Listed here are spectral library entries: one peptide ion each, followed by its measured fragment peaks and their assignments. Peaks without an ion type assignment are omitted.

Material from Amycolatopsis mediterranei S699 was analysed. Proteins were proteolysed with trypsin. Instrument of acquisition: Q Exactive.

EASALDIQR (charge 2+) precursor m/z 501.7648
-----
84.04	15 imm. E-H2O
86.10	51 imm. L/I
101.07	9 imm. Q
102.06	14 a1
131.08	17 int AS-CO
141.07	2 int AS-H2O
157.13	8 int AL-CO
158.09	4 y1-NH3
159.08	18 int AS
173.09	42 a2
175.12	36 y1
183.08	21 b2-H2O
185.13	5 int AL
201.09	16 b2
201.12	11 int LD-CO
229.12	7 int LD
242.15	1 int IQ
270.11	28 b3-H2O
286.15	8 y2-NH3
288.12	4 b3
300.15	4 int ALD
303.18	16 y2
322.69	4 y5(2+)
341.14	25 b4-H2O
342.20	2 int LDI
387.19	5 int SALD
399.24	1 y3-NH3
416.26	50 y3
454.23	1 b5-H2O
514.26	4 y4-NH3
531.29	100 y4
627.34	4 y5-NH3
644.37	70 y5
715.41	26 y6
784.43	2 y7-H2O
802.44	55 y7
873.47	4 y8
-----
Chance of being right: 99%